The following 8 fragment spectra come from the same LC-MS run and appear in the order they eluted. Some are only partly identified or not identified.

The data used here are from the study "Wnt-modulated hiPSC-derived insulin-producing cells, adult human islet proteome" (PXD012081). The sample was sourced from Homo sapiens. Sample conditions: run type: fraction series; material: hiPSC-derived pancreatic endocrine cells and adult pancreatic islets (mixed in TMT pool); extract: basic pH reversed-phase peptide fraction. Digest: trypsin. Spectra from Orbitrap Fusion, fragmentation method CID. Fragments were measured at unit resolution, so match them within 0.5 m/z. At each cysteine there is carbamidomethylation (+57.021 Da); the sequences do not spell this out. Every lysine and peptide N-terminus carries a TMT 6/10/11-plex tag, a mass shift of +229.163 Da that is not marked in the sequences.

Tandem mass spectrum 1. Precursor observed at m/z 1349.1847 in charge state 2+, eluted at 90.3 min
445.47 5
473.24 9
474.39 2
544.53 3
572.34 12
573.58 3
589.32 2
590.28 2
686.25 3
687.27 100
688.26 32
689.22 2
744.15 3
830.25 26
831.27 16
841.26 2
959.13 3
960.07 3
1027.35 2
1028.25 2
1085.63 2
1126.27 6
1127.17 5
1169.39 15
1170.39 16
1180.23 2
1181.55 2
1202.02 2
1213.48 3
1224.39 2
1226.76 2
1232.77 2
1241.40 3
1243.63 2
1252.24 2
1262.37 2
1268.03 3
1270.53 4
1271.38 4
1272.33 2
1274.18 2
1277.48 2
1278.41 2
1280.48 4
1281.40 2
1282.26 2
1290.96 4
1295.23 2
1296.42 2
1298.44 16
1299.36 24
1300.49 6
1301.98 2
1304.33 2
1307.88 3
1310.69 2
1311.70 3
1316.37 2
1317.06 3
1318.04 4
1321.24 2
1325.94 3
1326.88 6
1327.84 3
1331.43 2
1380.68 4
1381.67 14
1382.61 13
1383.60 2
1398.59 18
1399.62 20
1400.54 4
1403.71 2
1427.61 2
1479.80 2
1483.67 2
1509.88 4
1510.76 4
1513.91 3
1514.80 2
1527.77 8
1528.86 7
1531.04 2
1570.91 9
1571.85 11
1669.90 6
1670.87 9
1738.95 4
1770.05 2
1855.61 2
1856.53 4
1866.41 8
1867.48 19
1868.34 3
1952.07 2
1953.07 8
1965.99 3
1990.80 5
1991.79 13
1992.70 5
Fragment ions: y(7) (830.25); y(10) (1169.39); y(12) (1398.59); y(14) (1570.91); y(15) (1669.90); y(18) (1953.07); b(3) (473.24); b(4) (572.34); b(5) (687.27); b(6) (744.15); b(12) (1298.44); b(14) (1527.77); y(12)-H2O (1380.68); y(12)-NH3 (1381.67); y(19)-H2O (1991.79); b(12)-H2O (1280.48); b(3) 13C (474.39); b(5) 13C (688.26); y(7) 13C (831.27); y(12)-NH3 13C (1382.61); b(14) 13C (1528.86); y(19)-H2O 13C (1992.70)
Interpretation: DGAVN(deam)GPSVVGDQTPIEPQTSIER selected as M+1 - 0.90

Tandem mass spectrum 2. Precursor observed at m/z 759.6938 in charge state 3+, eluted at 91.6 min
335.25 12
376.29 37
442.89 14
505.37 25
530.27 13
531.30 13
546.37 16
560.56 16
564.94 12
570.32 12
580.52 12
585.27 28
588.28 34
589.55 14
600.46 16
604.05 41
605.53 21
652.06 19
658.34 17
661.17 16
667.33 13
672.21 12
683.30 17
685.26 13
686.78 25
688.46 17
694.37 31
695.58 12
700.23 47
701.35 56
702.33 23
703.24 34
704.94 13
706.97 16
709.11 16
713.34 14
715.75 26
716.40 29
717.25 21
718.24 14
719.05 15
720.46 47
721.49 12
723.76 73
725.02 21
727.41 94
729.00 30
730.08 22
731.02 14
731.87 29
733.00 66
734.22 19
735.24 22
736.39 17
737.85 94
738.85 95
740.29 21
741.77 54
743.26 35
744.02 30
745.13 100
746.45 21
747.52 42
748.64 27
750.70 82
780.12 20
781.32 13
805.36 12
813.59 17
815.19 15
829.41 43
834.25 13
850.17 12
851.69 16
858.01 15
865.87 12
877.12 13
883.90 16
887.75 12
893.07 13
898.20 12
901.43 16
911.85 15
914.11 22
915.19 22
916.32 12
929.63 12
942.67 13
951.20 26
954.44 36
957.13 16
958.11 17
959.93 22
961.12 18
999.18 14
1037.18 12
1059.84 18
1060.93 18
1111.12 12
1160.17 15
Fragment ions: y(4) (585.27); y(5) (700.23); y(11) 2+ (725.02); b(4) (588.28); b(5) (701.35); b(6) (829.41); b(11) 2+ (733.00); b(4)-H2O (570.32); b(11)-H2O 2+ (723.76); b(5) 13C (702.33)
Interpretation: SLGTIQQ(deam)CCDAIDHLCR - 0.80

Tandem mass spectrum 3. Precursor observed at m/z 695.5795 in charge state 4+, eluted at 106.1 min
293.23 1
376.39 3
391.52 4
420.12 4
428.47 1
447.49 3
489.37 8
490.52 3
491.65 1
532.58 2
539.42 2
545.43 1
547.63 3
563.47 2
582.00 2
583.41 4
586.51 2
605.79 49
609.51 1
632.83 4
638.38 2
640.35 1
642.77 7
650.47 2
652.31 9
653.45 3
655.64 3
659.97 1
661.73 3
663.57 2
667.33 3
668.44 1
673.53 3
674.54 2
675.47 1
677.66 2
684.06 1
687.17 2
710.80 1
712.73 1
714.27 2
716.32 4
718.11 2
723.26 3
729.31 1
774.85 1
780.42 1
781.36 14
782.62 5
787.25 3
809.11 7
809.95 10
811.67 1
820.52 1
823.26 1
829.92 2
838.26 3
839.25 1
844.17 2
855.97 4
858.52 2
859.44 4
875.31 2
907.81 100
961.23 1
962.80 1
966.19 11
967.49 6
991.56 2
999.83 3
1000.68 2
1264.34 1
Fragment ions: y(10) 2+ (642.77); y(11) 2+ (716.32); y(15) 2+ (907.81); y(17) 2+ (999.83); b(2) (489.37); b(3) (652.31); b(4) (781.36); b(5) (838.26); b(6) (966.19); b(2) 13C (490.52); b(3) 13C (653.45); b(5) 13C (839.25)
Interpretation: VCYEGQPVGEFIHCLQNHPEH - 0.99

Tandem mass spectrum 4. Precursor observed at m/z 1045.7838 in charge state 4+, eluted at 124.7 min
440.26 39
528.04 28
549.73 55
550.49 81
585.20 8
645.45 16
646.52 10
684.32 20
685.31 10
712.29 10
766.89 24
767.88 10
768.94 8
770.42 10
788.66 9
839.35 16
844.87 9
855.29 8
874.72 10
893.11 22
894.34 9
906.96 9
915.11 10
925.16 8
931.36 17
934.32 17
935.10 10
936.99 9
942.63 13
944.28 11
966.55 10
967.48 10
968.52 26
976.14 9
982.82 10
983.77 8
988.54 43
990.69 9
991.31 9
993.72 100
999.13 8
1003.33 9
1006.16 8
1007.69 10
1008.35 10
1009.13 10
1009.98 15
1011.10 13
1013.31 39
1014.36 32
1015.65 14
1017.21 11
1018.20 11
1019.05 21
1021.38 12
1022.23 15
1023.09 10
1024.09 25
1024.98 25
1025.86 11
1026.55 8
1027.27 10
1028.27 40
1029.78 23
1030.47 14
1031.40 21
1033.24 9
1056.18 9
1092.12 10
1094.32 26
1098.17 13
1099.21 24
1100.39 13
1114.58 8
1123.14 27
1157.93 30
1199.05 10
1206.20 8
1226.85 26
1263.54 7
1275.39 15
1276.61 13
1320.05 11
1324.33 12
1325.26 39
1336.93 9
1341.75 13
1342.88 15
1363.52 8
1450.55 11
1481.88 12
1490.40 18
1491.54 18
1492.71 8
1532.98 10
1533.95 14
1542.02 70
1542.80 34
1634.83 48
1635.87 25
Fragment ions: y(8) 2+ (549.73); y(16) 2+ (934.32); y(17) 2+ (991.31); y(19) 2+ (1123.14); y(22) 2+ (1324.33); b(9) (1533.95); b(10) (1634.83); b(12) 2+ (968.52); b(16) 2+ (1206.20); b(17) 2+ (1263.54); b(18) 2+ (1320.05); b(19) 2+ (1363.52); b(23) 2+ (1542.02); y(16)-H2O 2+ (925.16); b(2)-NH3 (440.26); b(10) 13C (1635.87)
Interpretation: LNVFKN(deam)DQDTWDYTNPNLSGQGDPGSNPNKR - 0.25; LNVFKNDQ(deam)DTWDYTNPNLSGQGDPGSNPNKR - 0.20; LN(deam)VFKNDQDTWDYTNPNLSGQGDPGSNPNKR - 0.15; LNVFKNDQDTWDYTNPNLSGQGDPGSNPNKR selected as M+1 - 0.05

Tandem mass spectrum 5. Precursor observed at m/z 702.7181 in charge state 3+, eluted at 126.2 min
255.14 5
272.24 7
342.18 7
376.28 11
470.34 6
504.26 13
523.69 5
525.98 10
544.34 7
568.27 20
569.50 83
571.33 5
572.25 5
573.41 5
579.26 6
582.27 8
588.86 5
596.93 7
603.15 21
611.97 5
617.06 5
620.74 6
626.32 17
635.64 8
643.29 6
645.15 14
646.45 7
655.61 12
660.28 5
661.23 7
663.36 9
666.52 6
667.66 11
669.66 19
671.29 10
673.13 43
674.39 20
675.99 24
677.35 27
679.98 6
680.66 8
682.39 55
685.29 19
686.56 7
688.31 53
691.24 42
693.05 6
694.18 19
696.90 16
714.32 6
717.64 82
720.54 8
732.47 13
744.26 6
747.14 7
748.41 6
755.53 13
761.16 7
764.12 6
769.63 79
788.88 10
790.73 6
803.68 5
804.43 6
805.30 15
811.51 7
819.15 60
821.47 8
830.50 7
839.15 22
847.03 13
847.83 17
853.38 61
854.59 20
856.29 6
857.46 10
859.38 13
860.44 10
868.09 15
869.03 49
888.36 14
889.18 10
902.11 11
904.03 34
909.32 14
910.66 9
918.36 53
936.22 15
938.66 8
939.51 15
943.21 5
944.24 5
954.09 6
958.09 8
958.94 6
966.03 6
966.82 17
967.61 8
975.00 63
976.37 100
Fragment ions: no assignments
Interpretation: no reliable match

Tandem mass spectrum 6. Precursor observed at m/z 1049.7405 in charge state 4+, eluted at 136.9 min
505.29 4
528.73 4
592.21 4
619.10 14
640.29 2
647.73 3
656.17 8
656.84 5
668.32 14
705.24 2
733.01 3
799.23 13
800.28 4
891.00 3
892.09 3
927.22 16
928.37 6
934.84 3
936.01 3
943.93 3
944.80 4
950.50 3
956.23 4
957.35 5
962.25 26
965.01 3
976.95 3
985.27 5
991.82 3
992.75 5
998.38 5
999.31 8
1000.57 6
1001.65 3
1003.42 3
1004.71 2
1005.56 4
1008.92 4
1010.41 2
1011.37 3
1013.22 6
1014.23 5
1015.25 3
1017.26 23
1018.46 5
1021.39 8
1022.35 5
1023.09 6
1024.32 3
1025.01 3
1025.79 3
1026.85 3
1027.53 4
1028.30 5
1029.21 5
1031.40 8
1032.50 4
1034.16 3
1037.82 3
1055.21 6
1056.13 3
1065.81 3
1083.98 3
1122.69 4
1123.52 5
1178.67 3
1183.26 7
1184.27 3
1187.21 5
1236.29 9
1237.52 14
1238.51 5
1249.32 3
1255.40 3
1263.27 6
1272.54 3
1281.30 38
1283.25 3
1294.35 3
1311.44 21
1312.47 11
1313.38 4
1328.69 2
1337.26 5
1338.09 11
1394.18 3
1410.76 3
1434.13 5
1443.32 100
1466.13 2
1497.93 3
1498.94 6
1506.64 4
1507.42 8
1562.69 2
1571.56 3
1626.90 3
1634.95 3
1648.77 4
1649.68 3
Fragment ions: y(8) (1011.37); y(10) (1236.29); y(10) 2+ (619.10); y(17) 2+ (991.82); y(22) 2+ (1281.30); y(23) 2+ (1338.09); y(25) 3+ (962.25); b(4) (668.32); b(5) (799.23); b(6) (927.22); b(7) (1055.21); b(8) (1183.26); b(9) (1311.44); b(9) 2+ or y(17)-NH3 3+ (656.17); y(21) 2+ or b(19) 2+ (1237.52); b(5) 13C (800.28); b(6) 13C (928.37); b(7) 13C (1056.13); b(8) 13C (1184.27); b(9) 13C (1312.47)
Interpretation: GSMYMQQQQPLLSTQDFNM(ox)AADIDPQNADVYHHR selected as M+1 - 0.90

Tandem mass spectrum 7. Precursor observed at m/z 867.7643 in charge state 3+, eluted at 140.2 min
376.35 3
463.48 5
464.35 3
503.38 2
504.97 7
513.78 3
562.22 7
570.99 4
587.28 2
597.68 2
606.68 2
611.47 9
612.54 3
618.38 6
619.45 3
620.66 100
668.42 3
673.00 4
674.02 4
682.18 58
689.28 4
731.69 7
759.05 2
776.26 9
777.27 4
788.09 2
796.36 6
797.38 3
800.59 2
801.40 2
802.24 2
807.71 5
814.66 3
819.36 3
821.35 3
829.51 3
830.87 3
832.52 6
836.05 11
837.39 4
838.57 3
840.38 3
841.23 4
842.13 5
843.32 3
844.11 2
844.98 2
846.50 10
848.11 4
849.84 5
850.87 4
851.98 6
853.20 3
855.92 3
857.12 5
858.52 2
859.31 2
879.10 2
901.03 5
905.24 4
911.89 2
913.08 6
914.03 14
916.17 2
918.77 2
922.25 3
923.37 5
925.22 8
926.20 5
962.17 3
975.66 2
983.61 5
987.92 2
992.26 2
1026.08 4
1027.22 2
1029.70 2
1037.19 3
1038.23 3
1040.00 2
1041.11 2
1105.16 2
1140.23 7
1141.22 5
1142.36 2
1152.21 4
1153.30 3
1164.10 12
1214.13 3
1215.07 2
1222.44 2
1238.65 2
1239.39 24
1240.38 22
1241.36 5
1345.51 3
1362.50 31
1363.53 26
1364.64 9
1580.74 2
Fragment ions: y(6) (689.28); y(7) (776.26); y(8) (923.37); y(9) (1038.23); y(12) (1362.50); y(12) 2+ (682.18); b(5) (796.36); b(6) (925.22); b(9) (1239.39); b(9) 2+ (620.66); b(3) or b(9)-H2O 2+ (611.47); y(7) 13C (777.27); b(5) 13C (797.38); b(6) 13C (926.20); b(9) 13C (1240.38); y(12) 13C (1363.53)
Interpretation: YAFGQETNVPLNN(deam)FSADQVTR - 0.60; YAFGQETNVPLN(deam)NFSADQVTR - 0.40
Same sequence; the site is what is uncertain.

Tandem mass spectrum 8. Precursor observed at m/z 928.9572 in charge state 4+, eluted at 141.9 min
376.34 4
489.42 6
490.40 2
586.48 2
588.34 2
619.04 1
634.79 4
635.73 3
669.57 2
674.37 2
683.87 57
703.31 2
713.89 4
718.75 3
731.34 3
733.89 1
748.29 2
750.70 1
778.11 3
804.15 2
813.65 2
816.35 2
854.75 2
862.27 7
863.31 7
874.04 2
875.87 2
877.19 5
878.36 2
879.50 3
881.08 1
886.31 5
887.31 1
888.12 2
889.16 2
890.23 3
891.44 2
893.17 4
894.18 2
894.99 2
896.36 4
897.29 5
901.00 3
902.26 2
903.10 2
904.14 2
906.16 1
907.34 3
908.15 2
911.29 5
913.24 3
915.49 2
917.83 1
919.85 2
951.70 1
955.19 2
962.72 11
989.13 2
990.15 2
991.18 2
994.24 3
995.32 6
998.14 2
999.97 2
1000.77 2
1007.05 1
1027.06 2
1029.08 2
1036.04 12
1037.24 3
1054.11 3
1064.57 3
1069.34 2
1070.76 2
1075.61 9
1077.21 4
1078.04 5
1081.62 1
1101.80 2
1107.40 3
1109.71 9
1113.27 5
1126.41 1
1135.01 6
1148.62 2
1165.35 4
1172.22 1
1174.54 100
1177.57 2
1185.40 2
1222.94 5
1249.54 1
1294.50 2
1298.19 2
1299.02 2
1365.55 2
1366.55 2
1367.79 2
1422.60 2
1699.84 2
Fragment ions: y(1) (376.34); y(2) (489.42); y(9) 2+ (586.48); y(11) 2+ (683.87); b(15) 2+ (962.72); b(16) 2+ (1036.04); b(17) 2+ (1109.71); y(2) 13C (490.40)
Interpretation: TAHNDTEPIEEEQEAFFEPPPGQGEDVLK selected as M+1 - 0.60; TAHNDTEPIEEEQEAFFEPPPGQ(deam)GEDVLK - 0.10; TAHNDTEPIEEEQ(deam)EAFFEPPPGQGEDVLK - 0.10